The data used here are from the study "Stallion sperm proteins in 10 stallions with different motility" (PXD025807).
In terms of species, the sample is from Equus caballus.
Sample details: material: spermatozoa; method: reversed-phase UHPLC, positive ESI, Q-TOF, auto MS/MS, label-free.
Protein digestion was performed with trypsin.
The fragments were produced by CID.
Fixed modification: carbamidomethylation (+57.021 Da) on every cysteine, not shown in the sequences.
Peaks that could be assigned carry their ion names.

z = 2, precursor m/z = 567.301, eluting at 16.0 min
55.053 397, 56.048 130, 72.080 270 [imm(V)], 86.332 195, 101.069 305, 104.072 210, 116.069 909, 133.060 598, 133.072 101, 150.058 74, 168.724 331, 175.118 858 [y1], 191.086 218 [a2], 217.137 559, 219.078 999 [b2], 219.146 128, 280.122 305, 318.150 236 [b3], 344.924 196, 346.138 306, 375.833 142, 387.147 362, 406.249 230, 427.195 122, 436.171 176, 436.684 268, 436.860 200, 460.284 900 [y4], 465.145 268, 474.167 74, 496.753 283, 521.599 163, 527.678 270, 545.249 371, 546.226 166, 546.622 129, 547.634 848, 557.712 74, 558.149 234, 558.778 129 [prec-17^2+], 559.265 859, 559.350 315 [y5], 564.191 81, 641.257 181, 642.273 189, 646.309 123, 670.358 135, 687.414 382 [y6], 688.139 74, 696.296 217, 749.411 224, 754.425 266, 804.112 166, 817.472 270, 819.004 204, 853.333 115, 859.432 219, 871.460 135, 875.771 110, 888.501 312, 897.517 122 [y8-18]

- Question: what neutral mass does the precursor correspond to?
  The calculation (m/z − 1.00728) × 2 returns 1132.587 Da.

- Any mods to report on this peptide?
  No reportable modification.

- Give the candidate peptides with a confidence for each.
  * SMVEQVAITR | 0.99

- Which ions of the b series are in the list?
  b2 and b3.